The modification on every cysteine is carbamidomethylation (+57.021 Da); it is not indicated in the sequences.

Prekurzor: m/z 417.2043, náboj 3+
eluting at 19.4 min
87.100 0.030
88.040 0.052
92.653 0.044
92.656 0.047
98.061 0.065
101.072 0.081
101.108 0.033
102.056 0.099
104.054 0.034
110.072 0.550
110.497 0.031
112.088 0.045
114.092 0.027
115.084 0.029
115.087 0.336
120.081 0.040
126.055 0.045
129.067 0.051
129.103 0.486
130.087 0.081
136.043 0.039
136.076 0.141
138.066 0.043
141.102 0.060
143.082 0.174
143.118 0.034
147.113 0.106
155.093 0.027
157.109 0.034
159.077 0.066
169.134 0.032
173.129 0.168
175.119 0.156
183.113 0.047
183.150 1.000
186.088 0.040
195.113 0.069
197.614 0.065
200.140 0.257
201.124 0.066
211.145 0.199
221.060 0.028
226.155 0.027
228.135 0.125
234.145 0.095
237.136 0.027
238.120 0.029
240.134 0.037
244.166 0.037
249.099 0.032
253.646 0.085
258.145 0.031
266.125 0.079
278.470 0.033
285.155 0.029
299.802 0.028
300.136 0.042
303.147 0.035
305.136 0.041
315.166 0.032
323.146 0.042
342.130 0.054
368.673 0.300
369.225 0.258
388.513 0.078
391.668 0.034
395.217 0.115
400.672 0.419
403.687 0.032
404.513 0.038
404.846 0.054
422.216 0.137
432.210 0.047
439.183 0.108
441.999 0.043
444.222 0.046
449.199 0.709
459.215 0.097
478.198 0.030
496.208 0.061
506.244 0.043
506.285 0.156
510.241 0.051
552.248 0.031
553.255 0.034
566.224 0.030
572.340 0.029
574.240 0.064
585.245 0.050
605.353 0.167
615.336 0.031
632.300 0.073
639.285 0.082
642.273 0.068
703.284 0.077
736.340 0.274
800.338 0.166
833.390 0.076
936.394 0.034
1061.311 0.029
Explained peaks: y1 +R = 175.119; y3 +HM(+15.99) = 459.215; y4 +D = 574.240; y5 +E = 703.284; y6 +P = 800.338; y6++ = 400.672; y7++ +P = 449.199; b2 +AA = 143.082; b3 +P = 240.134; y1-H2O = 157.109; y3-CH4SO = 395.217; y4-CH4SO = 510.241; y5-CH4SO = 639.285; y6-CH4SO = 736.340; y6-CH4SO++ = 368.673; y6-H2O++ = 391.668; y7-CH4SO = 833.390; a2 = 115.087; int PED = 342.130; int PPED = 439.183; imm. D = 88.040; imm. E = 102.056; imm. M = 104.054; imm. H = 110.072; imm. R-NH3 = 112.088
Best candidate: AAPIPPEDHM(+15.99)R
Match probability: 99%
Formula: C53H84N16O17S
Monoisotopic mass: 1248.5921 Da
Precursor error: -0.8 ppm
Observed mass: 1248.591 Da
Peptide ends: one end was not made by the enzyme
Residues whose order the peaks leave open: H9-M10

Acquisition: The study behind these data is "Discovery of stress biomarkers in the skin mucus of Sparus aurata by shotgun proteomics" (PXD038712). The sample originates from Sparus aurata. The sample: material: skin mucus; treatment: hypoxia. Protease: trypsin. For these measurements the instrument was Q Exactive.